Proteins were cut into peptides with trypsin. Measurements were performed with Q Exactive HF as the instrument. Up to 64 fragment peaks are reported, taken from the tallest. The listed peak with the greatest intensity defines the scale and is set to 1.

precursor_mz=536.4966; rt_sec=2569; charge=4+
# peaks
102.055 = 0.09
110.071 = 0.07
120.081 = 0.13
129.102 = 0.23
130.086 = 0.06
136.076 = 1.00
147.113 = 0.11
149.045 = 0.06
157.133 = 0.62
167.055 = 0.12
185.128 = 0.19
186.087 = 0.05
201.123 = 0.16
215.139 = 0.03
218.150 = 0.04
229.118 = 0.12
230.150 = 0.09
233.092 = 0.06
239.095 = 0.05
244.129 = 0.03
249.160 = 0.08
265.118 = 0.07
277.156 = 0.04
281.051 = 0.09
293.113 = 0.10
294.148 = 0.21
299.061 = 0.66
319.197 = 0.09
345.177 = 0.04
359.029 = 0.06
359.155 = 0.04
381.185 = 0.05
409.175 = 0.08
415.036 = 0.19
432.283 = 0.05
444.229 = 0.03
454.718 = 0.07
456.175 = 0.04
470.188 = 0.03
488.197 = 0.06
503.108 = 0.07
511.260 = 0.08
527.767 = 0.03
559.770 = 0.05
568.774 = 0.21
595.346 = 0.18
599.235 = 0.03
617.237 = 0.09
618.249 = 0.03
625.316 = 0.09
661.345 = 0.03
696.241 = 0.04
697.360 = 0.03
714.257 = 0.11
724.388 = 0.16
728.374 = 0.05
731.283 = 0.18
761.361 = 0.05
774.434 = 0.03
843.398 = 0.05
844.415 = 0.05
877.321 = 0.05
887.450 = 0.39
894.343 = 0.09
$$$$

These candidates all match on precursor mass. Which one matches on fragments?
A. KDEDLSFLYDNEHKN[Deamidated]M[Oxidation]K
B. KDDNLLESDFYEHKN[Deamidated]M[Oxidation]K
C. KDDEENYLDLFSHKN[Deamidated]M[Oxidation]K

Choice C (KDDEENYLDLFSHKN[Deamidated]M[Oxidation]K). The number of matched b and y ions is 5 for A, 5 for B and 15 for C.

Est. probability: 0.99
Fragment matches: 147.11 is y1; 294.15 is y2; 409.18 is y3; 761.36 is y6; 381.19 is y6(2+); 454.72 is y7(2+); 511.26 is y8(2+); 568.77 is y9(2+); 625.32 is y10(2+); 244.13 is b2; 359.16 is b3; 488.20 is b4; 617.24 is b5; 731.28 is b6; 894.34 is b7; 129.10 is y1-H2O; 130.09 is y1-NH3; 230.15 is y2-CH4SO; 345.18 is y3-CH4SO; 697.36 is y6-CH4SO; 559.77 is y9-H2O(2+); 470.19 is b4-H2O; 599.24 is b5-H2O; 714.26 is b6-NH3; 877.32 is b7-NH3; 102.06 is E immonium; 110.07 is H immonium; 120.08 is F immonium; 136.08 is Y immonium